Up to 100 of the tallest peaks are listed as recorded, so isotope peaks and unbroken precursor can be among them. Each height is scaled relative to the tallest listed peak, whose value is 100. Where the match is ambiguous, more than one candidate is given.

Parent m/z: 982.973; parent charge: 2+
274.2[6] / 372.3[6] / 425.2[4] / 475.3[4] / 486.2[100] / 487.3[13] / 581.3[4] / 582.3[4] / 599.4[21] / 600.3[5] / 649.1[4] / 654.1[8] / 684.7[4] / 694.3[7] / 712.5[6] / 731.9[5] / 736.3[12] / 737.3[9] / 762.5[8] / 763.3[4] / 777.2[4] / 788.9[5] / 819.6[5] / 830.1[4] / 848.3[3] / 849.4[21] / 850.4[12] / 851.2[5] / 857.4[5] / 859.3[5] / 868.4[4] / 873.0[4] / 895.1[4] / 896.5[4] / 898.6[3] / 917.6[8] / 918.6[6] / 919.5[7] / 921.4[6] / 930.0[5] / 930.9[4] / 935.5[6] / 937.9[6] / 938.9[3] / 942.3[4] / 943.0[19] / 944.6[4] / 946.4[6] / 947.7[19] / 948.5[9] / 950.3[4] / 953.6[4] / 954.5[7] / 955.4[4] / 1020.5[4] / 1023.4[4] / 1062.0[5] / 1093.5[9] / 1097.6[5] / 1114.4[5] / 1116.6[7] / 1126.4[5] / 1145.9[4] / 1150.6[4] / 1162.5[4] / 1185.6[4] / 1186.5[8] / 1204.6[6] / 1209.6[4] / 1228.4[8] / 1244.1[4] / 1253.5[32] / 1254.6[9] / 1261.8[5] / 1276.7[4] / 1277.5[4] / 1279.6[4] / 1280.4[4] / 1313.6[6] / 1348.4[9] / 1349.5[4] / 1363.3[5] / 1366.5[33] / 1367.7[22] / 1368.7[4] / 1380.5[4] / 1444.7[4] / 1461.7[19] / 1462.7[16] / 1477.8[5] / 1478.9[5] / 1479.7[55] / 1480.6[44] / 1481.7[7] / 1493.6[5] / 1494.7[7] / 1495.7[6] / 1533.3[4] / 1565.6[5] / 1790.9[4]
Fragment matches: 274.2 [y2], 486.2 [y4], 762.5 [y6], 849.4 [y7], 1093.5 [y9], 1253.5 [y10], 1494.7 [y12], 712.5 [b8], 1116.6 [b11], 1479.7 [b14], 1790.9 [b17], 694.3 [b8-H2O], 1185.6 [b12-H2O], 1186.5 [b12-NH3], 1461.7 [b14-H2O], 599.4 [y5 or b7], 1366.5 [y11 or b13], 487.3 [y4 isotope], 763.3 [y6 isotope], 850.4 [y7 isotope], 1254.6 [y10 isotope], 1480.6 [b14 isotope], 1495.7 [y12 isotope]
Best hit: VTGAAAQLC(+57.02)DESYIPDVR (99%)
Modifications: carbamidomethylation on C9
Chemical formula: C83H133N23O30S
Monoisotopic mass: 1963.9309 Da
Matched intensity: 50%
Backbone bonds with an ion: 8 of 17
From protein: Vacuolar protein sorting-associated protein 13 VPS13 adaptor binding domain-containing protein (TCDM_08061, V5AT23)
Location: 2027-2044
Species: Trypanosoma cruzi
Precursor neutral mass: 1963.931 Da

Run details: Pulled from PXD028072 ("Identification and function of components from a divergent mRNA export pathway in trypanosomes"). Sample organism: Trypanosoma cruzi Dm28c. Recorded for this sample: strain: Dm28c; treatment: pull-down bait TcSub2. Digestion protease: trypsin. MS/MS acquired on LTQ Orbitrap XL ETD. Fragment m/z values are accurate only to about 0.5.